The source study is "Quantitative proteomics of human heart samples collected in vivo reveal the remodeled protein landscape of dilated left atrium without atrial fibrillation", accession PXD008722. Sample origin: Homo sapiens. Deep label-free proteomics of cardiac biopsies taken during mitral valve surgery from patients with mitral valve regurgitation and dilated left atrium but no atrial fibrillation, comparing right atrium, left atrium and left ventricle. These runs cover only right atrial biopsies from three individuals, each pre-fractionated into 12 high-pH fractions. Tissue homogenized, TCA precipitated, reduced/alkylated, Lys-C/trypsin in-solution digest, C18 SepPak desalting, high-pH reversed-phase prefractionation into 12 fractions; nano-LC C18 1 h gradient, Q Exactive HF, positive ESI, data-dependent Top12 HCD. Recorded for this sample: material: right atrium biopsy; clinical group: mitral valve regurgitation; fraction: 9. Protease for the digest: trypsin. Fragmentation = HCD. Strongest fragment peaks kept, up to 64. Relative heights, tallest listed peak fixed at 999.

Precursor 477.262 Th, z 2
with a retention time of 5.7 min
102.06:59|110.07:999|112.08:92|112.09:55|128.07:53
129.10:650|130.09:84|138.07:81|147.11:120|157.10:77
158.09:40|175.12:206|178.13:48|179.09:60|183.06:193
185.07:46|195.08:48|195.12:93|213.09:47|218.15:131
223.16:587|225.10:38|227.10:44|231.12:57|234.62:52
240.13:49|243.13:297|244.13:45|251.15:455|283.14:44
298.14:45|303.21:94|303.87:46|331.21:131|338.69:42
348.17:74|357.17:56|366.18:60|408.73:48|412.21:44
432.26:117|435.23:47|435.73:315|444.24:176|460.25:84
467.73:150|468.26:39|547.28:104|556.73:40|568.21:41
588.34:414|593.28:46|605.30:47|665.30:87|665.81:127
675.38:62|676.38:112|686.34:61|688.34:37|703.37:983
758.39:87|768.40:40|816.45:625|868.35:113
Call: HLDKEVGR (high)
PTMs: none
Monoisotopic mass: 952.5090 Da
Explained intensity: 61%
Bonds covered: 6 of 7
Precursor neutral mass: 952.509 Da
Residues the ladder does not order: V6-G7
Peaks accounted for:
102.06:59 = immonium E|110.07:999 = immonium H|112.08:92 = n/a|112.09:55 = immonium R-NH3|128.07:53 = n/a
129.10:650 = internal-VG-CO|130.09:84 = n/a|138.07:81 = n/a|147.11:120 = n/a|157.10:77 = internal-VG
158.09:40 = y_1-NH3+|175.12:206 = y_1+|178.13:48 = n/a|179.09:60 = n/a|183.06:193 = n/a
185.07:46 = n/a|195.08:48 = n/a|195.12:93 = n/a|213.09:47 = n/a|218.15:131 = n/a
223.16:587 = a_2+|225.10:38 = n/a|227.10:44 = n/a|231.12:57 = n/a|234.62:52 = n/a
240.13:49 = n/a|243.13:297 = n/a|244.13:45 = internal-DK|251.15:455 = b_2+|283.14:44 = n/a
298.14:45 = n/a|303.21:94 = n/a|303.87:46 = n/a|331.21:131 = y_3+|338.69:42 = n/a
348.17:74 = b_3-H2O+|357.17:56 = n/a|366.18:60 = b_3+|408.73:48 = y_7++|412.21:44 = n/a
432.26:117 = n/a|435.23:47 = n/a|435.73:315 = n/a|444.24:176 = n/a|460.25:84 = y_4+
467.73:150 = n/a|468.26:39 = parent-H2O++|547.28:104 = n/a|556.73:40 = n/a|568.21:41 = n/a
588.34:414 = y_5+|593.28:46 = n/a|605.30:47 = b_5-H2O+|665.30:87 = n/a|665.81:127 = n/a
675.38:62 = n/a|676.38:112 = n/a|686.34:61 = y_6-NH3+|688.34:37 = n/a|703.37:983 = y_6+
758.39:87 = n/a|768.40:40 = n/a|816.45:625 = y_7+|868.35:113 = n/a